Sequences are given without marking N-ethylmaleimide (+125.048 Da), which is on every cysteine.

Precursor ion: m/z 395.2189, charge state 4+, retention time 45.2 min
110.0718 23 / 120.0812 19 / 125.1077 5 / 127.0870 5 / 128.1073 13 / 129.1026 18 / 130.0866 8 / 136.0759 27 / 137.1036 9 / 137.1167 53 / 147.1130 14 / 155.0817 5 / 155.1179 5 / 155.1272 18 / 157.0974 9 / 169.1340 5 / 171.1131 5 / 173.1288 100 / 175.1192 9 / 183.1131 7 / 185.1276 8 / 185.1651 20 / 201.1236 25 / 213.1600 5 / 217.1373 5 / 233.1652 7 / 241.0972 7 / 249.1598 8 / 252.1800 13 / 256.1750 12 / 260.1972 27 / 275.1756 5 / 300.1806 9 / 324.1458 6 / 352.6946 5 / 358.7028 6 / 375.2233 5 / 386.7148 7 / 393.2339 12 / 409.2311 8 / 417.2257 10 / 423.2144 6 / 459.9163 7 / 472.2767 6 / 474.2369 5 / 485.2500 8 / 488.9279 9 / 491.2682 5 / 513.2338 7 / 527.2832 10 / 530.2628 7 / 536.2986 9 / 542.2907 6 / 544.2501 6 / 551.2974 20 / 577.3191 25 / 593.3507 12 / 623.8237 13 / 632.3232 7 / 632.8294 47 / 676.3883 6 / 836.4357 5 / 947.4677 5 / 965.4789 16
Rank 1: LSLYK(+8)EDQSLHTK(+8)
Match probability: 0.99
Mods: a heavy SILAC label on K5 and a heavy SILAC label on K13
Theoretical neutral mass: 1576.8432 Da
Error: +2.1 ppm
Share of listed intensity explained: 55%
Backbone bonds with an ion: 10 of 12
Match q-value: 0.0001
Organism: Drosophila melanogaster
Order not fixed by the main ion series: D7-Q8, S9-L10
Fragment assignments: 110.0718: imm. H, 136.0759: imm. Y, 137.1167: y_1-H2O, 155.1272: y_1, 173.1288: a_2, 183.1131: b_2-H2O, 201.1236: b_2, 256.1750: y_2, 300.1806: int. YK(+8), 352.6946: y_6-NH3^2, 375.2233: y_3-H2O, 393.2339: y_3, 459.9163: y_11^3, 474.2369: y_8-H2O^2, 488.9279: y_12^3, 542.2907: y_9-H2O^2, 544.2501: int. YK(+8)ED, 551.2974: y_9^2, 593.3507: y_5, 623.8237: y_10-H2O^2, 632.8294: y_10^2, 836.4357: y_7, 947.4677: y_8-H2O, 965.4789: y_8

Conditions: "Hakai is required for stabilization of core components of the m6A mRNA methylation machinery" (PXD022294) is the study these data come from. The sample analysed here came from Drosophila melanogaster. Experimental condition: strain: S2R+; material: cells; silac mix: Hakai knockdown (heavy) vs lacZ control knockdown (light), forward. Digestion protease: trypsin. Setup: Q Exactive Plus, HCD.